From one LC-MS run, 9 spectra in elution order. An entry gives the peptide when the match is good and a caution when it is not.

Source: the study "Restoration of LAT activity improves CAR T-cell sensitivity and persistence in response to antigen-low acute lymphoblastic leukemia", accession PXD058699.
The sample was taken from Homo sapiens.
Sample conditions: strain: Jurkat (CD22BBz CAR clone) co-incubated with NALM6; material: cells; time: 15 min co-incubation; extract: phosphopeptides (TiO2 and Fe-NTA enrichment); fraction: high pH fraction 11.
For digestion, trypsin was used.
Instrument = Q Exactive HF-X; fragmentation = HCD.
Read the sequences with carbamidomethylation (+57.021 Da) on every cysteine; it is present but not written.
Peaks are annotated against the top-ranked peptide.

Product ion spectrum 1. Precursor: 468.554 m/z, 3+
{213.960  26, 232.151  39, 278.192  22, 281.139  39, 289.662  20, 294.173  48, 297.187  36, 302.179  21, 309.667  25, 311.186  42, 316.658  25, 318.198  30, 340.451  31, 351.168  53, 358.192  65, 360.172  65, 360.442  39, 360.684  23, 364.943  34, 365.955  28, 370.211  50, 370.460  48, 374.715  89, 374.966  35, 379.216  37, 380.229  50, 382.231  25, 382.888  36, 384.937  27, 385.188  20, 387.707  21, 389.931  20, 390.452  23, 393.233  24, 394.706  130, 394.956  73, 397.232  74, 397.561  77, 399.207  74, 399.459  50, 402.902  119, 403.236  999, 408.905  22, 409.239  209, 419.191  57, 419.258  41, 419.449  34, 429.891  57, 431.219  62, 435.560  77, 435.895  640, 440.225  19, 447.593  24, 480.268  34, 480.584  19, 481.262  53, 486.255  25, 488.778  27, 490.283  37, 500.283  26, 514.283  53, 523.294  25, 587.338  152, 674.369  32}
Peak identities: 318.20 y2, 490.28 y4, 587.34 y5, 294.17 y5²⁺, 674.37 y6, 488.78 y9-H3PO4²⁺, 232.15 b2-H3PO4, 281.14 b4-H3PO4²⁺, 316.66 b5-H3PO4²⁺, 360.17 b6-H3PO4²⁺, 435.90 prec-H3PO4³⁺
Likeliest peptide: S[+79.9663]R[+6.0201]S[+79.9663]R[+6.0201]ASPATHR[+6.0201]
Match probability: 85%
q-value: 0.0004; Protein match: Serine/arginine repetitive matrix protein 2 (SRRM2, Q9UQ35); Residues: 1864-1874; Observed mass: 1402.640 Da

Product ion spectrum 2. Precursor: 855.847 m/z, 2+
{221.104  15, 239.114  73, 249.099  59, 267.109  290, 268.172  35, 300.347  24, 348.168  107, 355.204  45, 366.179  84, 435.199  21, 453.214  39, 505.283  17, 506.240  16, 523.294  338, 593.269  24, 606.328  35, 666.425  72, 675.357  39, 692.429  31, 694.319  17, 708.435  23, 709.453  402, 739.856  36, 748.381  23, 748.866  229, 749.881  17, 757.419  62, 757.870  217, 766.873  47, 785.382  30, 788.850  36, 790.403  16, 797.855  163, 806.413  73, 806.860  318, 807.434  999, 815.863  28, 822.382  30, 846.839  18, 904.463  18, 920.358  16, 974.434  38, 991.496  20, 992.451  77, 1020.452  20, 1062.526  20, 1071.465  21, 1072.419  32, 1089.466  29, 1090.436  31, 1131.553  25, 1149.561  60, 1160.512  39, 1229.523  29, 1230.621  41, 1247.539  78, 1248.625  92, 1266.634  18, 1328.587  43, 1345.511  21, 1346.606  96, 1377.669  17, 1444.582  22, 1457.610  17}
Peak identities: 268.17 y2, 355.20 y3, 523.29 y5, 1020.45 y9, 1345.51 y12, 1444.58 y13, 267.11 b2, 366.18 b3, 453.21 b4, 920.36 b8, 505.28 y5-H2O, 606.33 y6-H3PO4, 1089.47 y10-H3PO4, 1160.51 y11-H3PO4, 1247.54 y12-H3PO4, 1346.61 y13-H3PO4, 249.10 b2-H2O, 348.17 b3-H2O, 435.20 b4-H2O, 506.24 b5-H2O, 593.27 b6-H3PO4, 694.32 b7-H3PO4, 822.38 b8-H3PO4, 239.11 a2, 806.86 prec-H3PO4²⁺, 846.84 prec-H2O²⁺
Likeliest peptide: HEVSAS[+79.9663]TQST[+79.9663]PASSR[+6.0201]
Match probability: 85%
Lower-ranked matches: HEVSAS[+79.9663]TQS[+79.9663]TPASSR[+6.0201] (confidence 5%)
Localization is not certain.
Protein match: Spectrin beta chain, non-erythrocytic 1 (SPTBN1, Q01082); Residues: 2311-2325; Observed mass: 1709.679 Da

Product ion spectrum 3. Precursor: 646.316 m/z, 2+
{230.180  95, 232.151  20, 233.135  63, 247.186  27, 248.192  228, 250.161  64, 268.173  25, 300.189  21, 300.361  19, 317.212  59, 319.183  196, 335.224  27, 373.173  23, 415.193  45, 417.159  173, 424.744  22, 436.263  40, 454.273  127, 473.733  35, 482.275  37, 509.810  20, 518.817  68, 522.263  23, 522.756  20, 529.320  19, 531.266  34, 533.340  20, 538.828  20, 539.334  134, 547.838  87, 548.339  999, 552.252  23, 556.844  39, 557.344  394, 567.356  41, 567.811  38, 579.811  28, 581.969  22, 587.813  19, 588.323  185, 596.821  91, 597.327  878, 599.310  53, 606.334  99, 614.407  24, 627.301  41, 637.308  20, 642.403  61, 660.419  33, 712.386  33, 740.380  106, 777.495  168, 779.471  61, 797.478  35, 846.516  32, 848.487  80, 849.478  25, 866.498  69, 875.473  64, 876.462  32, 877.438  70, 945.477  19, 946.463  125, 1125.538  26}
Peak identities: 248.19 y2, 415.19 y3, 552.25 y4, 875.47 y7, 250.16 b2, 417.16 b3, 627.30 b5, 740.38 b6, 877.44 b7, 230.18 y2-H2O, 317.21 y3-H3PO4, 454.27 y4-H3PO4, 567.36 y5-H3PO4, 777.50 y7-H3PO4, 232.15 b2-H2O, 233.14 b2-NH3, 319.18 b3-H3PO4, 529.32 b5-H3PO4, 642.40 b6-H3PO4, 779.47 b7-H3PO4, 946.46 b8-H3PO4, 473.73 b8-H3PO4²⁺, 522.26 b9-H3PO4²⁺, 712.39 a6, 597.33 prec-H3PO4²⁺, 637.31 prec-H2O²⁺
Likeliest peptide: SR[+6.0201]S[+79.9663]PIIHS[+79.9663]PK[+4.0251]
Match probability: 99%
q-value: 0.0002; Protein match: Pre-mRNA cleavage complex 2 protein Pcf11 (PCF11, O94913); Residues: 487-496; Observed mass: 1290.617 Da

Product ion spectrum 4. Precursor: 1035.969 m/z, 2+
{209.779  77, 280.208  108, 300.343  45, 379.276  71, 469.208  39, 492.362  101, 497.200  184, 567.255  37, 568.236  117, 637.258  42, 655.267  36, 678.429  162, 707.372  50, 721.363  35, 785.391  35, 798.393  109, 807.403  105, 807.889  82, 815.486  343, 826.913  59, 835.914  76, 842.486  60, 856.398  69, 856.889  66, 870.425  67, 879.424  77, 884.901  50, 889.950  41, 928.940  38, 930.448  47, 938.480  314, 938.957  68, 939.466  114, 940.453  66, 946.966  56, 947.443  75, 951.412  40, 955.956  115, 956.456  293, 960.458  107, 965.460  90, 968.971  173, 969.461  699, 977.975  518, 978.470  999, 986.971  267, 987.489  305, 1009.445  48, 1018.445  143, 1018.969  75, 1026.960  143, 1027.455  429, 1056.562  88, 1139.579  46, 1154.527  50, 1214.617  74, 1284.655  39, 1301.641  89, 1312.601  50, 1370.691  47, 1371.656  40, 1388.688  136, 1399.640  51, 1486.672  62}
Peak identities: 280.21 y2, 379.28 y3, 492.36 y4, 678.43 y6, 815.49 y7, 1154.53 y10, 1312.60 y12, 1399.64 y13, 1486.67 y14, 856.40 y17²⁺, 884.90 y18²⁺, 1056.56 y10-H3PO4, 1214.62 y12-H3PO4, 1301.64 y13-H3PO4, 1388.69 y14-H3PO4, 807.40 y17-H3PO4²⁺, 835.91 y18-H3PO4²⁺, 879.42 y19-H3PO4²⁺, 497.20 b6-NH3, 567.26 b7-H2O, 568.24 b7-NH3, 655.27 b8-NH3, 986.97 prec-H3PO4²⁺, 1026.96 prec-H2O²⁺, 1027.46 prec-NH3²⁺
Likeliest peptide: QSSGPGASSGTS[+79.9663]GDHGELVVR[+6.0201]
Match probability: 95%
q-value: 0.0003; Protein match: Isoform 3 of Elongation factor 1-delta (EEF1D, P29692-3); Residues: 39-59; Observed mass: 2069.923 Da

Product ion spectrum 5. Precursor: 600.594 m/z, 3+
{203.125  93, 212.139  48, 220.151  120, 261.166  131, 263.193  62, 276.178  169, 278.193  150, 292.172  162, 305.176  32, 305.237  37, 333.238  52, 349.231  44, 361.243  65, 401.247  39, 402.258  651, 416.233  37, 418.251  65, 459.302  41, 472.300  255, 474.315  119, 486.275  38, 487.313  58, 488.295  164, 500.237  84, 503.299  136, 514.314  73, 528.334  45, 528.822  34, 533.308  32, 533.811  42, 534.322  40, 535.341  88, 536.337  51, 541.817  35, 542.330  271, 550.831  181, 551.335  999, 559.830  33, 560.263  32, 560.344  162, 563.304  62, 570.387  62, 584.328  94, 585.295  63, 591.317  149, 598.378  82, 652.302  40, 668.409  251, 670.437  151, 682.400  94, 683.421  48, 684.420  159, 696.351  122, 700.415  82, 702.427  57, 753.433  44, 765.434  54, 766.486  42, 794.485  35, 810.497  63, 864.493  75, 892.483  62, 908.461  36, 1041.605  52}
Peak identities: 560.26 y9²⁺, 652.30 y11²⁺, 292.17 y2-H2O
Likeliest peptide: TS[+79.9663]IDPSPESHEVMER[+6.0201]
Match probability: 15%
Lower-ranked matches: TSIDPS[+79.9663]PESHEVMER[+6.0201] (confidence 10%); T[+79.9663]SIDPSPESHEVMER[+6.0201] (confidence 5%)
Localization is not certain.
Observed mass: 1798.760 Da

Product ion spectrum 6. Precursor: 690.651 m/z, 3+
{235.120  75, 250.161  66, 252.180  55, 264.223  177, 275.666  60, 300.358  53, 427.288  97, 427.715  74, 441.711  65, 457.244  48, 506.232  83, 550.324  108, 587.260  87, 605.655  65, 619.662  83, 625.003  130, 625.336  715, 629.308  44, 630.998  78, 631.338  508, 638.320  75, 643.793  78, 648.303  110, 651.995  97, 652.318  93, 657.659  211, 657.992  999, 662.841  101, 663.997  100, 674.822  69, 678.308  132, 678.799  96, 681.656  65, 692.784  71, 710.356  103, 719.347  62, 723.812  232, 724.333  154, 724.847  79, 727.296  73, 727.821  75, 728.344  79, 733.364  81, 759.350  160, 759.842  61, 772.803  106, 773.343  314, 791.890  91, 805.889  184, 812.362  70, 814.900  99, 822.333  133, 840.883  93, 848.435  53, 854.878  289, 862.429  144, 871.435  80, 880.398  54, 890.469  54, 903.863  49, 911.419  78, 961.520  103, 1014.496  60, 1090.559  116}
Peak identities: 264.22 y2, 427.29 y3, 890.47 y7, 961.52 y8, 1090.56 y9, 662.84 y11²⁺, 250.16 b2, 692.78 b11²⁺, 772.80 b12²⁺, 822.33 b13²⁺, 903.86 b14²⁺, 648.30 b5-H3PO4, 441.71 b7-H3PO4²⁺, 506.23 b8-H3PO4²⁺, 643.79 b11-H3PO4²⁺, 723.81 b12-H3PO4²⁺, 773.34 b13-H3PO4²⁺, 854.88 b14-H3PO4²⁺, 911.42 b15-H3PO4²⁺, 657.99 prec-H3PO4³⁺, 235.12 internal-PH
Likeliest peptide: SR[+6.0201]S[+79.9663]R[+6.0201]S[+79.9663]PHEAGFCVYLK[+4.0251]
Match probability: 85%
Lower-ranked matches: S[+79.9663]R[+6.0201]SR[+6.0201]S[+79.9663]PHEAGFCVYLK[+4.0251] (confidence 10%)
Localization is not certain.
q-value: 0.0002; Protein match: RNA-binding protein 12 (RBM12, Q9NTZ6); Residues: 420-435; Observed mass: 2068.931 Da

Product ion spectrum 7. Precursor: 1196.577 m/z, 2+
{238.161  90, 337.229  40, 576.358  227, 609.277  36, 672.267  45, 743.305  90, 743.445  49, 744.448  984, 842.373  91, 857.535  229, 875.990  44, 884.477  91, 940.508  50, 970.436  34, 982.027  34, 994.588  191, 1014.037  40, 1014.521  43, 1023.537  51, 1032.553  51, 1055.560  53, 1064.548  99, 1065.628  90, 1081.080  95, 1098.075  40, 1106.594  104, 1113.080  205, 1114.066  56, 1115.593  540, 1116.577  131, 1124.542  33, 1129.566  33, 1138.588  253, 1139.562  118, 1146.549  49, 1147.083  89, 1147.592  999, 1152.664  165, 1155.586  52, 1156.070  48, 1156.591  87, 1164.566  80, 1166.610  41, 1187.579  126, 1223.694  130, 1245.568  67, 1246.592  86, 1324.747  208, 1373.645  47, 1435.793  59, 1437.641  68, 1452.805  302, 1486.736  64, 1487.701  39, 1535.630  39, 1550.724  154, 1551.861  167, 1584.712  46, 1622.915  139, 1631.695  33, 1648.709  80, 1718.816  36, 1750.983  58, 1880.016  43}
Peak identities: 238.16 y2, 337.23 y3, 576.36 y6, 744.45 y8, 857.54 y9, 994.59 y10, 1065.63 y11, 1152.66 y12, 1223.69 y13, 1324.75 y14, 1452.81 y15, 1551.86 y16, 1622.92 y17, 1750.98 y18, 875.99 y18²⁺, 1880.02 y19, 940.51 y19²⁺, 1014.04 y20²⁺, 1064.55 y21²⁺, 1113.08 y22²⁺, 1535.63 b14, 1648.71 b15, 982.03 y20-CH4SO²⁺, 1032.55 y21-CH4SO²⁺, 1081.08 y22-CH4SO²⁺, 672.27 b6-H3PO4, 743.31 b7-H3PO4, 842.37 b8-H3PO4, 970.44 b9-H3PO4, 1437.64 b14-H3PO4, 1550.72 b15-H3PO4, 1584.71 b15-CH4SO, 1631.70 b15-NH3, 1718.82 b17-H3PO4, 1147.59 prec-H3PO4²⁺, 1187.58 prec-H2O²⁺
Likeliest peptide: S[+79.9663]PTM[+15.9949]EQAVQTASAHLPAPAAVGR[+6.0201]
Match probability: 99%
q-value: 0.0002; Protein match: Protein LSM14 homolog A (LSM14A, Q8ND56); Residues: 192-214; Observed mass: 2391.139 Da

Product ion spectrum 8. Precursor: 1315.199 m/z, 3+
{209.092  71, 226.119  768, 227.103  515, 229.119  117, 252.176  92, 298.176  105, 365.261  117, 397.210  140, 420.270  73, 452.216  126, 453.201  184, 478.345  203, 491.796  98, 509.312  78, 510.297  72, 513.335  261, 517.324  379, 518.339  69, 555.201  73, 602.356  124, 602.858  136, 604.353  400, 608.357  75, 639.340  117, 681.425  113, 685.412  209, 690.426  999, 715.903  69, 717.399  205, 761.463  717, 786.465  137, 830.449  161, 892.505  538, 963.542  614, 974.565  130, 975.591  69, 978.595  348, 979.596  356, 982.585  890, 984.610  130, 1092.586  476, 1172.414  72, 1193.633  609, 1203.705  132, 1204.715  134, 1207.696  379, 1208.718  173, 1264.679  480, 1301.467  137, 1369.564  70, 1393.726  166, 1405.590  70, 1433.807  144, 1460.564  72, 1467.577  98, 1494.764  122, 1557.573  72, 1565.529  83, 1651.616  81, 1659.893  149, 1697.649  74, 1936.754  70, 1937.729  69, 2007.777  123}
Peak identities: 252.18 y2, 365.26 y3, 478.35 y4, 690.43 y6, 761.46 y7, 892.51 y8, 963.54 y9, 1092.59 y10, 1193.63 y11, 1264.68 y12, 1393.73 y13, 1494.76 y14, 229.12 b2, 397.21 internal-APDI, 510.30 internal-PDILA
Likeliest peptide: IDEPST[+79.9663]PYHSM[+15.9949]MGDDEDACSDTEATEAMAPDILAR[+6.0201]
Match probability: 20%
Lower-ranked matches: IDEPSTPYHSM[+15.9949]MGDDEDACS[+79.9663]DTEATEAMAPDILAR[+6.0201] (confidence 20%); IDEPS[+79.9663]TPYHSM[+15.9949]MGDDEDACSDTEATEAMAPDILAR[+6.0201] (confidence 20%); IDEPSTPYHSMM[+15.9949]GDDEDACS[+79.9663]DTEATEAMAPDILAR[+6.0201] (confidence 15%)
Localization is not certain.
Observed mass: 3942.575 Da

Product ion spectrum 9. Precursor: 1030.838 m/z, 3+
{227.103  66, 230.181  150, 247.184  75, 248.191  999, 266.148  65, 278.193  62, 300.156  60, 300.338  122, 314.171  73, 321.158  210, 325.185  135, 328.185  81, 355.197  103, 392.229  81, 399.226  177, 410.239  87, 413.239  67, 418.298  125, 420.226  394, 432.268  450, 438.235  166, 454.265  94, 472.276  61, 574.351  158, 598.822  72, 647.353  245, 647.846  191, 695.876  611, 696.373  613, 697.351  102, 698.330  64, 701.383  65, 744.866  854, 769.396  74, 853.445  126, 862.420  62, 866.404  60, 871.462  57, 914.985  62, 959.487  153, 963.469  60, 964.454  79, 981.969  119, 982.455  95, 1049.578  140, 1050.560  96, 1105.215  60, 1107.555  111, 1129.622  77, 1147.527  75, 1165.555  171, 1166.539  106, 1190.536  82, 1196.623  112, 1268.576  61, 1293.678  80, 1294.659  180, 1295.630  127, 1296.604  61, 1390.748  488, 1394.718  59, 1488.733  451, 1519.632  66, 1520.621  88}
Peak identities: 278.19 y2, 432.27 y4, 698.33 y6, 1488.73 y13, 744.87 y13²⁺, 963.47 y18²⁺, 472.28 b5, 701.38 b7, 1165.56 b11, 1196.62 y11-H3PO4, 598.82 y11-H3PO4²⁺, 1293.68 y12-H3PO4, 647.35 y12-H3PO4²⁺, 1390.75 y13-H3PO4, 695.88 y13-H3PO4²⁺, 355.20 b4-H2O, 454.27 b5-H2O, 871.46 b9-H3PO4, 1147.53 b11-H2O, 438.24 internal-PGPSV, 696.37 y13-H3PO4²⁺ isotope
Likeliest peptide: AVTTVTQST[+79.9663]PVPGPSVPPPEELQVS[+79.9663]PGPR[+6.0201]
Match probability: 50%
Lower-ranked matches: AVTTVTQS[+79.9663]TPVPGPSVPPPEELQVS[+79.9663]PGPR[+6.0201] (confidence 35%)
Localization is not certain.
Protein match: Host cell factor 1 (HCFC1, P51610); Residues: 1483-1511; Observed mass: 3089.492 Da